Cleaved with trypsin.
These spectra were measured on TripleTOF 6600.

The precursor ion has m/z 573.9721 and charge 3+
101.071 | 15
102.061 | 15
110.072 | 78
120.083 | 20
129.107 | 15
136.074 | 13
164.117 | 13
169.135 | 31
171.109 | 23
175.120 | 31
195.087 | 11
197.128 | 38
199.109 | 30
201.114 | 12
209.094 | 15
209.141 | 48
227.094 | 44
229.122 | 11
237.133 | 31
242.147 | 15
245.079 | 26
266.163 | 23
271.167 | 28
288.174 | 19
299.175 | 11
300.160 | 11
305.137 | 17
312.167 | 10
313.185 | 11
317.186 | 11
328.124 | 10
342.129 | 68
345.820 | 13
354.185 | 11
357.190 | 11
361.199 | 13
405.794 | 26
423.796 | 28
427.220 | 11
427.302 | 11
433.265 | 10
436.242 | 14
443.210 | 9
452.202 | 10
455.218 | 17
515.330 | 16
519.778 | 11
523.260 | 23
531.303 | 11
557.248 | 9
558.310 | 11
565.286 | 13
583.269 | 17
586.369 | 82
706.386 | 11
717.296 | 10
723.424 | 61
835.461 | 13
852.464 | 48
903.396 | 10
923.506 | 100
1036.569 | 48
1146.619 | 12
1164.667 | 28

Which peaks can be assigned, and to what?
175.120 → y1 +R
515.330 → y4 +NIL
586.369 → y5 +A
723.424 → y6 +H
852.464 → y7 +E
923.506 → y8 +A
1164.667 → y10 +QL
199.109 → b2 +TP
706.386 → y6-NH3
1146.619 → y10-H2O
300.160 → a3
313.185 → int(QLA)
342.129 → int(PED)
583.269 → int(PEDIQ)
101.071 → Imm-Q
110.072 → Imm-H

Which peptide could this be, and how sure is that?
#1 TPEDIQLAEHANILR | very high